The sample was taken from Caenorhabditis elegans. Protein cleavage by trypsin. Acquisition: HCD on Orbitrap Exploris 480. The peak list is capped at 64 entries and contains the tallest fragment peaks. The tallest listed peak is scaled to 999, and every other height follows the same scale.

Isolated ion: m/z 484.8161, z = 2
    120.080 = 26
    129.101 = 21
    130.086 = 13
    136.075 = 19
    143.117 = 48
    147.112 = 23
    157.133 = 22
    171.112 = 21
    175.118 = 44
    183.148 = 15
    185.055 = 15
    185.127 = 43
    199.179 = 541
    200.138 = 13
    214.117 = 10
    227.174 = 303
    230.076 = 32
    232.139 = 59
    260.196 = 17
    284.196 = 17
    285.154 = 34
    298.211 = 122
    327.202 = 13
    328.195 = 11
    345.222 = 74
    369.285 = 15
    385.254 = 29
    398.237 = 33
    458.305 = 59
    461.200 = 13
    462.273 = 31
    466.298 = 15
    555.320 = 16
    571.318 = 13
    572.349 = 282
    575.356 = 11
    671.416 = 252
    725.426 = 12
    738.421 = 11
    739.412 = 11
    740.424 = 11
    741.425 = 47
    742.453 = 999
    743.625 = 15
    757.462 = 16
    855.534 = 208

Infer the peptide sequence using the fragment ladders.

The precursor's neutral mass is 967.618 Da, given m/z 484.8161 and charge 2+.

Stepping through the y ions from the C-terminus, beginning from water plus a proton (19.018):
y1 175.118: +156.100 = R
y2 232.139: +57.021 = G
y3 345.222: +113.083 = L/I
y4 458.305: +113.083 = L/I
y5 572.349: +114.044 = N
y6 671.416: +99.067 = V
y7 742.453: +71.037 = A
y8 855.534: +113.081 = L/I
Last y -> MH+ (whole peptide): 113.09 = L/I

b series, N-terminal residue first, counted from a proton (1.007):
b2 227.174: +226.167 = possibly L/I + L/I
b3 298.211: +71.037 = A

Peptide: ILAVNILGR | calculated mass: 967.618 Da. The ladders do not distinguish L from I.

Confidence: secure, 99%
Peaks accounted for:
mz,ion
742.453,y7
199.179,a2
227.174,b2
572.349,y5
671.416,y6
855.534,y8
298.211,b3
345.222,y3
232.139,y2
458.305,y4
143.117,internal AV-CO
175.118,y1
185.127,internal LA
285.154,internal AVN
398.237,internal LAVN
157.133,internal LA-CO
171.112,internal AV
284.196,internal LAV
555.320,y5-NH3
327.202,internal VNI
725.426,y7-NH3
328.195,y3-NH3
214.117,internal VN